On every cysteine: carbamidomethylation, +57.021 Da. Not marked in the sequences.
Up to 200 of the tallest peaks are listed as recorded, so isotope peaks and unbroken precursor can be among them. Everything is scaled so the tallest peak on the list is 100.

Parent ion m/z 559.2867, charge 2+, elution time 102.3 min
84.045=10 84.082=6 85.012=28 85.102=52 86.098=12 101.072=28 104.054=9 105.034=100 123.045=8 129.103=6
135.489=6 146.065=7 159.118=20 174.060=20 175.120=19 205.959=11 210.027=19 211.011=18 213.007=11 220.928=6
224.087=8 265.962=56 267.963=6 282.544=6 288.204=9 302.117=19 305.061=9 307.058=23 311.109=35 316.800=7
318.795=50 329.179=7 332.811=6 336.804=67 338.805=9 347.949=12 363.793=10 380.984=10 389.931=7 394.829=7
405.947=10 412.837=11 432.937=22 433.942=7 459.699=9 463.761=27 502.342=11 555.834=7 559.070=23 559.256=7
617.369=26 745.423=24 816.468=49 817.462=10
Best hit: [Acetyl]-MQAQDTLLR, probability 0.99
PTMs: acetylation on the N-terminus
Chemical formula: C46H80N14O16S
Calculated monoisotopic mass: 1116.5597 Da
Error: -0.8 ppm
Share of listed intensity explained: 27%
Bonds covered: 7 of 8
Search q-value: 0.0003
Source protein: Major vault protein (Tc00.1047053507641.160, Q4DYQ9)
Position in protein: 1-9
Precursor neutral mass: 1116.559 Da
Residues whose order the peaks leave open: T6-L7
What each peak is: y7 (816.47), imm. Q (101.07), y8-18^2+ (463.76), y5 (617.37), y6 (745.42), b1 (174.06), y1 (175.12), b2 (302.12), imm. L/I (86.10), y4 (502.34), imm. Q-17 (84.05), imm. M (104.05), y2 (288.20), a1 (146.07)

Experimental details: The study covers Leishmania tarentolae and Trypanosoma cruzi strain CL Brener. The digest was prepared with trypsin. Acquired on Q Exactive.